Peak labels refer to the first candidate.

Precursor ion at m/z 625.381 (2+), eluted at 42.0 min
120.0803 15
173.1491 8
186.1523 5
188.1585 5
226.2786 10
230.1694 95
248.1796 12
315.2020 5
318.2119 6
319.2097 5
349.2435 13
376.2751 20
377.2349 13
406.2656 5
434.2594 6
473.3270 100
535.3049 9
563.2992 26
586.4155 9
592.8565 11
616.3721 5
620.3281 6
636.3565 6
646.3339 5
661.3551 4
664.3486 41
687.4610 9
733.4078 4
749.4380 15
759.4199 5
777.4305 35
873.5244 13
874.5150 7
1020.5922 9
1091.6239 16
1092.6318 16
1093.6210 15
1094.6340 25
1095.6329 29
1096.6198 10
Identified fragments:
  376.2751 y1
  473.3270 y2
  586.4155 y3
  687.4610 y4
  873.5244 y6
  377.2349 b1
  434.2594 b2
  563.2992 b3
  664.3486 b4
  777.4305 b5
  646.3339 b4-H2O
  759.4199 b5-H2O
  349.2435 a1
  406.2656 a2
  535.3049 a3
  636.3565 a4
  749.4380 a5
  616.3721 parent-H2O++
  120.0803 immonium F
  230.1694 cleaved tag
Proposed peptides:
- (+229.16)-FGETLPK(+229.16) (0.99)
Mods: a TMT 6/10/11-plex tag on the N-terminus and a TMT 6/10/11-plex tag on K7
Calculated mass: 1248.7484 Da
Share of listed intensity explained: 68%
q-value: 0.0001
Source protein: Phosphatidylinositol 3,4,5-trisphosphate 5-phosphatase 1 (INPP5D, Q92835)
Organism: Homo sapiens
Stretches of unproven order: none

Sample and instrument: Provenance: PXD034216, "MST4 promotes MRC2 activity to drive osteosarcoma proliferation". The sample was taken from Homo sapiens. Recorded for this sample: strain: SaOS-2; material: osteosarcoma cells; tmt mix: MST4 overexpression and empty vector control, three replicates each. Proteolysis was carried out with trypsin. Instrument: Orbitrap Fusion, HCD.